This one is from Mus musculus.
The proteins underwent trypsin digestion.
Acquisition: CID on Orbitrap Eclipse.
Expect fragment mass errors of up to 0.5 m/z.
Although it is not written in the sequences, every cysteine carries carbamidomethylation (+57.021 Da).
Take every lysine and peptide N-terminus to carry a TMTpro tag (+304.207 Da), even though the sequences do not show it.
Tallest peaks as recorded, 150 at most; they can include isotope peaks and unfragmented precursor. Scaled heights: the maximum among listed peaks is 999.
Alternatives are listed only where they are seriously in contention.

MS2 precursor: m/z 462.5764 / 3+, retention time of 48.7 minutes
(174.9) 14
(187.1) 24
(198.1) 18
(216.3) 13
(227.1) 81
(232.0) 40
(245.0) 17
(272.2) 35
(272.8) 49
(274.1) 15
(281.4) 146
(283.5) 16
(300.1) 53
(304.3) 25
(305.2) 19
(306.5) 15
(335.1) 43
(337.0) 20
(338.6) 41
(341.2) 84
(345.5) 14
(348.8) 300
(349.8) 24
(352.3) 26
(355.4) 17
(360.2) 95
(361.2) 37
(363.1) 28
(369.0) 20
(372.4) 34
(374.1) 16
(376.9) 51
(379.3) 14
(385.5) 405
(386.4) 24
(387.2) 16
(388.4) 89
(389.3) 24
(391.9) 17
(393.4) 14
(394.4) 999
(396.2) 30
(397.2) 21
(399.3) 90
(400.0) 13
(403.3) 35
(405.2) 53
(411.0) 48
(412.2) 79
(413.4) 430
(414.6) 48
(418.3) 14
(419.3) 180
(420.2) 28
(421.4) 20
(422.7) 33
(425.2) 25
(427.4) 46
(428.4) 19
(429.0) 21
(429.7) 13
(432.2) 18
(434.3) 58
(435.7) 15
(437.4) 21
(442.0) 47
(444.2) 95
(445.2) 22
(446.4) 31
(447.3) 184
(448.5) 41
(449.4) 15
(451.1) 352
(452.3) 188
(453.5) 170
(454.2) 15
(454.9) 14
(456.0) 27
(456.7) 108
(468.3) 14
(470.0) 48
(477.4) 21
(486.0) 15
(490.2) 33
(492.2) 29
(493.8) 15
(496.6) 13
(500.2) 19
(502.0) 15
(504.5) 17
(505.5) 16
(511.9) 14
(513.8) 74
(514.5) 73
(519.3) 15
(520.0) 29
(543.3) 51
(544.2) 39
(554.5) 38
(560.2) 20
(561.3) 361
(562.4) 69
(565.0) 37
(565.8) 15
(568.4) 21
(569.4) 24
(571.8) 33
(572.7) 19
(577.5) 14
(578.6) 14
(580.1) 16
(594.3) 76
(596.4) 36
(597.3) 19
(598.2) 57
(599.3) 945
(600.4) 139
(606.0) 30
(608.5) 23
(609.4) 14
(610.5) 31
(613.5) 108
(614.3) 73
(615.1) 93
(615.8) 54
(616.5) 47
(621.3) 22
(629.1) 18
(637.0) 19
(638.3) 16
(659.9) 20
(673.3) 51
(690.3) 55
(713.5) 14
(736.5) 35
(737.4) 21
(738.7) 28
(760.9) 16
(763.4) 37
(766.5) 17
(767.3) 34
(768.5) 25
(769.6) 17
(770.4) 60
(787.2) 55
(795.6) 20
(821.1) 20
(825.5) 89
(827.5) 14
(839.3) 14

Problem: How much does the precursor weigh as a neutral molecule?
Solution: Multiplying (m/z − 1.00728) by 3 gives a neutral mass of 1384.707 Da.

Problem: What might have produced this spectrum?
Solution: FFPENSQGR
How sure: 99%

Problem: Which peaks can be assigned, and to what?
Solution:
* 394.4 = y7^2
* 599.3 = b2
* 413.4 = b4^2
* 561.3 = y5
* 348.8 = b3^2
* 447.3 = y4
* 281.4 = y5^2
* 600.4 = b2 iso1
* 456.7 = precursor-H2O^3
* 360.2 = y3
* 825.5 = b4
* 562.4 = y5 iso1
* 690.3 = y6

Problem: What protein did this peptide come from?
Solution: Cytochrome P450 4V2 (Cyp4v2, Q9DBW0), residues 444 to 452 (other genes whose proteins hold it: 2).

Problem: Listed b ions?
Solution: b2, b3 and b4.

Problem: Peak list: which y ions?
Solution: y3, y4, y5, y6 and y7.